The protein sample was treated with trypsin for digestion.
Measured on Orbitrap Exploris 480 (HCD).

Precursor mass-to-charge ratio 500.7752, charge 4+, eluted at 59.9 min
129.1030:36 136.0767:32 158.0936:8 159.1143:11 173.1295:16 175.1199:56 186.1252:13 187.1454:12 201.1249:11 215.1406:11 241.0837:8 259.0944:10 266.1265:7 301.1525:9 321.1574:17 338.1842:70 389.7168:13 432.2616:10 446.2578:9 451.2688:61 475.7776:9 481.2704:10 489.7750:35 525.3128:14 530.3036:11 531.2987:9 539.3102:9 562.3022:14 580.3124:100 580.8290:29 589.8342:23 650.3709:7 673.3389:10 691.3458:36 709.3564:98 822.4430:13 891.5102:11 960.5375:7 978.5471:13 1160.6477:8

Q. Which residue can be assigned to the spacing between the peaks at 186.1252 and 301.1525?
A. Gap of 115.0273 observed, consistent with residue mass 115.0269 for aspartate (D).

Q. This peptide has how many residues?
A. It has 17 residues.

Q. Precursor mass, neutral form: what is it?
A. 1999.072 Da; that is (m/z − 1.00728) times 4.

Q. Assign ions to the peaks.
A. 175.1199 = y1 +R; 338.1842 = y2 +Y; 451.2688 = y3 +L; 580.3124 = y4 +E; 709.3564 = y5 +E; 822.4430 = y6 +L; 186.1252 = b2 +GK; 301.1525 = b3 +D; 650.3709 = b6 +VIH; 389.7168 = b7^2+ +Q; 891.5102 = b8 +L; 446.2578 = b8^2+; 978.5471 = b9 +S; 489.7750 = b9^2+; 539.3102 = b10^2+ +V; 589.8342 = b11^2+ +T; 158.0936 = y1-NH3; 321.1574 = y2-NH3; 562.3022 = y4-H2O; 691.3458 = y5-H2O; 960.5375 = b9-H2O; 530.3036 = b10-H2O^2+; 1160.6477 = b11-H2O; 580.8290 = b11-H2O^2+; 173.1295 = internal LS-CO; 187.1454 = internal TL-CO; 201.1249 = internal LS; 215.1406 = internal TL; 241.0837 = internal EE-H2O; 259.0944 = internal EE; 266.1265 = internal HQ; 136.0767 = imm Y

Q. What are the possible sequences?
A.
- GKDVIHQLSVTLEELYR, 99%

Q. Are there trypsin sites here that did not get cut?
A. After K2; 1 in total.